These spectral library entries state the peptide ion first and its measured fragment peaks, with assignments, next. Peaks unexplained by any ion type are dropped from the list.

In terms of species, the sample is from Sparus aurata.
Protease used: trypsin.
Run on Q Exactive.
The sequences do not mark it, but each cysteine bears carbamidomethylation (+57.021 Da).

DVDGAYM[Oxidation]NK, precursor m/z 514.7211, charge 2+
72.081 : 17 "imm(V)" / 84.081 : 6 "imm(K-NH3)" / 88.039 : 6 "a1"
101.071 : 3 "internal-GA-CO" / 129.065 : 2 "internal-GA" / 129.101 : 14 "y1-H2O"
130.085 : 2 "y1-NH3" / 136.075 : 7 "imm(Y)" / 145.060 : 1 "internal-DG-CO"
147.111 : 3 "y1" / 173.054 : 4 "internal-DG" / 187.106 : 100 "a2"
215.101 : 16 "b2" / 243.143 : 2 "y2-H2O" / 244.091 : 4 "internal-DGA"
244.127 : 2 "y2-NH3" / 261.154 : 7 "y2" / 292.127 : 1 "internal-GAY"
311.103 : 2 "internal-YM[Oxidation]" / 330.125 : 2 "b3" / 344.190 : 3 "y3-CH4SO"
387.147 : 1 "b4" / 391.160 : 1 "y3-NH3" / 407.152 : 1 "internal-DGAY"
408.187 : 6 "y3" / 507.251 : 3 "y4-CH4SO" / 571.249 : 6 "y4"
578.288 : 1 "y5-CH4SO" / 635.309 : 5 "y6-CH4SO" / 642.286 : 3 "y5"
699.307 : 7 "y6" / 750.335 : 10 "y7-CH4SO" / 814.332 : 11 "y7"
Confidence in the match: 99%

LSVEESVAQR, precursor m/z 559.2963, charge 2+
86.097 : 100 "imm(L/I)" / 173.128 : 21 "a2" / 175.119 : 26 "y1"
201.123 : 50 "b2" / 229.118 : 20 "internal-VE" / 282.181 : 24 "b3-H2O"
374.215 : 19 "y3" / 689.357 : 58 "y6" / 818.399 : 63 "y7"
917.468 : 20 "y8" / 1004.492 : 16 "y9"
Confidence in the match: 99%

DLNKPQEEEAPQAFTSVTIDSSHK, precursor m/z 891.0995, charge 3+
201.086 : 18 "internal-EA" / 201.122 : 36 "a2" / 215.138 : 10 "internal-TI"
226.117 : 79 "internal-PQ" / 229.117 : 13 "b2" / 231.096 : 9 "internal-EE-CO"
241.081 : 7 "internal-EE-H2O" / 243.144 : 16 "internal-NK" / 259.091 : 11 "internal-EE"
288.154 : 8 "internal-TSV" / 297.154 : 41 "internal-APQ" / 343.160 : 9 "b3"
355.160 : 12 "internal-PQE" / 444.221 : 12 "internal-PQAF" / 458.234 : 28 "y4"
471.253 : 10 "b4" / 573.260 : 17 "y5" / 613.244 : 11 "internal-PQEEE"
684.279 : 30 "internal-PQEEEA" / 686.343 : 16 "y6" / 759.378 : 29 "y14^2+"
787.389 : 53 "y7" / 886.460 : 24 "y8" / 954.447 : 13 "b8"
973.491 : 42 "y9" / 1074.537 : 78 "y10" / 1083.491 : 20 "b9"
1154.526 : 100 "b10" / 1221.600 : 50 "y11" / 1274.641 : 10 "y12-H2O"
1292.640 : 33 "y12" / 1379.632 : 12 "b12" / 1517.741 : 13 "y14"
Confidence in the match: 99%

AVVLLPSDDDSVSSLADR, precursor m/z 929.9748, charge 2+
143.117 : 8 "a2" / 171.112 : 16 "b2" / 175.118 : 14 "y1"
270.179 : 48 "b3" / 326.243 : 4 "internal-VLL" / 355.268 : 8 "a4"
361.180 : 3 "y3" / 383.263 : 28 "b4" / 496.347 : 4 "b5"
648.325 : 4 "y6" / 682.298 : 16 "y13^2+" / 834.427 : 8 "y8"
949.451 : 8 "y9" / 1266.534 : 7 "y12" / 1363.589 : 100 "y13"
1476.672 : 9 "y14"
Confidence in the match: 99%